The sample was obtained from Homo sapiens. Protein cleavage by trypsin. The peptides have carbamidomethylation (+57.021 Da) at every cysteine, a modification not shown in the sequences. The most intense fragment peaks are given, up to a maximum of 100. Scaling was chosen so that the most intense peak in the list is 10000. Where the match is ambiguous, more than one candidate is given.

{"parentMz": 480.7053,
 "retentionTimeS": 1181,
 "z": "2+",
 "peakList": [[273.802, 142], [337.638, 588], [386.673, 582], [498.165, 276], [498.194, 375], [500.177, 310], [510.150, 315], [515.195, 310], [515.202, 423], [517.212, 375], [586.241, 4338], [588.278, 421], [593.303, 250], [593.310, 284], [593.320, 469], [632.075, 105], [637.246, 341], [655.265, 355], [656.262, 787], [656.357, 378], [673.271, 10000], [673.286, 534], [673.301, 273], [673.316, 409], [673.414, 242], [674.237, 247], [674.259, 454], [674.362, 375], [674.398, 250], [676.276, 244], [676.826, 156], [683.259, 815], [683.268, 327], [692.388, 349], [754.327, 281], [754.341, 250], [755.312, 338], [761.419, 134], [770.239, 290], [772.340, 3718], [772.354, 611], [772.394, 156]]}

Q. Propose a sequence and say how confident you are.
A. GMVSAY(+79.97)PR (99%)

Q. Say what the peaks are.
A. 386.673 (y6^2) | 515.202 (y3) | 586.241 (y4) | 655.265 (y5-18) | 673.271 (y5) | 754.327 (y6-18) | 755.312 (y6-17) | 772.340 (y6)

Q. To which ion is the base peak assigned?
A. m/z 673.271 represents y5, namely the last 5 residues (SAYPR), charge 1+.

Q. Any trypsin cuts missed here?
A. None present.

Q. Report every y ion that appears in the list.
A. y3, y4, y5 and y6.